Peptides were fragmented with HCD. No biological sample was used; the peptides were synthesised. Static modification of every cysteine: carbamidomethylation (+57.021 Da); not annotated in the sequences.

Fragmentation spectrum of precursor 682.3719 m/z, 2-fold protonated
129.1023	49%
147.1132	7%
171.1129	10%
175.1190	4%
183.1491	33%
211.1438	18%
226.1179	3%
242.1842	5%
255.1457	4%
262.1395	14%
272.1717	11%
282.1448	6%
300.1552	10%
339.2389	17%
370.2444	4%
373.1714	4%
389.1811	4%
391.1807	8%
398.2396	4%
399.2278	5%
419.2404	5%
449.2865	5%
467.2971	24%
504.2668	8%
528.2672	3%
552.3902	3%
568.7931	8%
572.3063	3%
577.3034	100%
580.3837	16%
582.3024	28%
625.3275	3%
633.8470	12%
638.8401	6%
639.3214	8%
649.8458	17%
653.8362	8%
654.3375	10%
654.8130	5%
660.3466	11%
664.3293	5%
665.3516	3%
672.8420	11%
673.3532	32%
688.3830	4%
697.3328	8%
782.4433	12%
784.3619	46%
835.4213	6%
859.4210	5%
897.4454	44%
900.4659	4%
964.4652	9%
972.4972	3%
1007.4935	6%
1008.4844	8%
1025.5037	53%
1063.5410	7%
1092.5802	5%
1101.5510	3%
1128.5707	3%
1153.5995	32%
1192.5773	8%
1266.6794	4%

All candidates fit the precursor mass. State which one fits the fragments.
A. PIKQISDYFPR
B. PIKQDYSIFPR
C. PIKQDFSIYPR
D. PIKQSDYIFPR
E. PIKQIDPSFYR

Option A: PIKQISDYFPR. b and y ions matched in the spectrum: 18 for A, 13 for B, 12 for C, 13 for D and 12 for E.

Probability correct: 99%
Peak labels: {"175.1190": "y1+", "183.1491": "a2+", "211.1438": "b2+", "242.1842": "int IK", "255.1457": "y2-NH3+", "272.1717": "y2+", "339.2389": "b3+", "370.2444": "int IKQ", "419.2404": "y3+", "449.2865": "b4-H2O+", "467.2971": "b4+", "552.3902": "a5+", "568.7931": "y9-NH3++", "577.3034": "y9++", "580.3837": "b5+", "582.3024": "y4+", "625.3275": "y10-NH3++", "633.8470": "y10++", "697.3328": "y5+", "782.4433": "b7+", "784.3619": "y6+", "897.4454": "y7+", "1007.4935": "y8-H2O+", "1008.4844": "y8-NH3+", "1025.5037": "y8+", "1092.5802": "b9+", "1153.5995": "y9+", "1266.6794": "y10+"}